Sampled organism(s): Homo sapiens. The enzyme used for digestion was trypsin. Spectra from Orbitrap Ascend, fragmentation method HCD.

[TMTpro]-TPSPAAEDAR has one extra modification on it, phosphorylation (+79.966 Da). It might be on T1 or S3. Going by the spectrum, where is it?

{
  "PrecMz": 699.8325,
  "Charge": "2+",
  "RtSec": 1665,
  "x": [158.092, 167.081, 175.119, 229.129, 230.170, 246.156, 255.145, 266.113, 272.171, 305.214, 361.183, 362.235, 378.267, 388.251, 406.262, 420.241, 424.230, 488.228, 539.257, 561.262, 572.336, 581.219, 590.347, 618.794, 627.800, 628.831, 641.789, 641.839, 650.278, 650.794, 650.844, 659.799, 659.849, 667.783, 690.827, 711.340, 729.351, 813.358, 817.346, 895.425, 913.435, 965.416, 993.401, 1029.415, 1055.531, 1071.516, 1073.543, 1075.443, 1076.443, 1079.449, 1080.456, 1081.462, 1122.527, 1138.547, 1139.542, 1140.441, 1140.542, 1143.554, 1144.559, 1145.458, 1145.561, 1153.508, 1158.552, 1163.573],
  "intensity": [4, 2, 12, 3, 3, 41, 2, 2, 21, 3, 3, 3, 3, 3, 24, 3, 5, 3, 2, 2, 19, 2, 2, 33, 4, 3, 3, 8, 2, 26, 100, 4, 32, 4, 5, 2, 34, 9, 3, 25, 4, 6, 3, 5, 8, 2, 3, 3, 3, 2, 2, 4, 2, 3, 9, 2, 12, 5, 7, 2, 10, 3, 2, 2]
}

When tested against b1 at 406.262 and y9 at 993.401, the placement at S3 holds and the placement at T1 does not. Answer: S3 ([TMTpro]-TPS[Phospho]PAAEDAR).

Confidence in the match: 0.99
Fragment annotation:
650.844: precursor-H3PO4^2
246.156: y2
729.351: y7
895.425: y9-H3PO4
406.262: b1
572.336: b3-H3PO4
175.119: y1
1055.531: b8-H3PO4
690.827: precursor-H2O^2
158.092: y1-NH3
361.183: y3
378.267: a1
993.401: y9
1153.508: b8
229.129: y2-NH3
305.214: tag ion
561.262: y5
711.340: y7-H2O